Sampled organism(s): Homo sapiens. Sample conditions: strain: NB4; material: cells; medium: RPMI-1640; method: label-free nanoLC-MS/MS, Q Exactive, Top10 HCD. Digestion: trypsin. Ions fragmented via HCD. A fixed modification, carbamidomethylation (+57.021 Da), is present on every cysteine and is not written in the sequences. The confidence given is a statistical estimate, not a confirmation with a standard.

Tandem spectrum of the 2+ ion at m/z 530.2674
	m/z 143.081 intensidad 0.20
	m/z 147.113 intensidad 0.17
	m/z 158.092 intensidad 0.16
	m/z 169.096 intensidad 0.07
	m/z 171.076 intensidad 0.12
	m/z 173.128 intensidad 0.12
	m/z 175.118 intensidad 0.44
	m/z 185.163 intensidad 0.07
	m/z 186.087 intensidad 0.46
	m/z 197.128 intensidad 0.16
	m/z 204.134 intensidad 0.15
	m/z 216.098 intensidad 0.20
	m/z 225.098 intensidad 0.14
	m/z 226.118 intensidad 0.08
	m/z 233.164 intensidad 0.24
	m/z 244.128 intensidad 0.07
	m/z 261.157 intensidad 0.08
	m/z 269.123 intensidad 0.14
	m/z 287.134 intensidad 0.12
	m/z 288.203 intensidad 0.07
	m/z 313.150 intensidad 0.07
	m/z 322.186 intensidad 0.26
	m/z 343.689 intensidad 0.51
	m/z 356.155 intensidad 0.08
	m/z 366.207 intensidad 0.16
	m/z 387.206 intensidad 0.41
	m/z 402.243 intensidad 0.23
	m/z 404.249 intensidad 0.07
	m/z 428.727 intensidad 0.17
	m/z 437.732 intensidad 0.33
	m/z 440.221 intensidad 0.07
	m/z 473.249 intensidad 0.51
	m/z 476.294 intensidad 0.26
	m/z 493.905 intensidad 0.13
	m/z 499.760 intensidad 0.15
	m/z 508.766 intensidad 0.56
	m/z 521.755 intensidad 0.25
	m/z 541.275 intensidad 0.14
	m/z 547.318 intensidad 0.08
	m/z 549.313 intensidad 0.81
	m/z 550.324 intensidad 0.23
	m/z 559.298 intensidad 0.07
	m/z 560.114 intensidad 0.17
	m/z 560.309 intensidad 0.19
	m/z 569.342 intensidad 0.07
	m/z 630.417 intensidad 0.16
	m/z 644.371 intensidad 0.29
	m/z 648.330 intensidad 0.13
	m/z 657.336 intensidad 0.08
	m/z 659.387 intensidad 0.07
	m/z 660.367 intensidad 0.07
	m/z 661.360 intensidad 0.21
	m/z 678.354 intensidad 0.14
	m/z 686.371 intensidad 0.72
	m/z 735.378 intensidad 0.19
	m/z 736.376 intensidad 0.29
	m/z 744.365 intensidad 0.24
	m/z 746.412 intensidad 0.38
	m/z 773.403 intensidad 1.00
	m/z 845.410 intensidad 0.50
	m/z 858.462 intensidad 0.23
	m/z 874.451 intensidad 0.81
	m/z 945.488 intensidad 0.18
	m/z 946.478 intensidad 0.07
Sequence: [+43.0058]-AATSHFNIR
ID confidence: 0.90
Molecular formula: C45H70N16O14
Intensity explained: 50%
Bonds covered: 8 of 8
Protein match: N-acetylgalactosamine kinase (GALK2, Q01415)
Position in protein: 235-243
Taxon: Homo sapiens
Observed mass: 1058.520 Da
Peaks accounted for:
773.403,y6
874.451,y7
549.313,y4
686.371,y5
473.249,y8²⁺
343.689,y5²⁺
186.087,b2
175.118,y1
387.206,y6²⁺
437.732,y7²⁺
521.755,p-NH3²⁺
402.243,y3
945.488,y8
428.727,y7-H2O²⁺
158.092,a2
225.098,int SH
269.123,b3-H2O
287.134,b3
356.155,b4-H2O
288.203,y2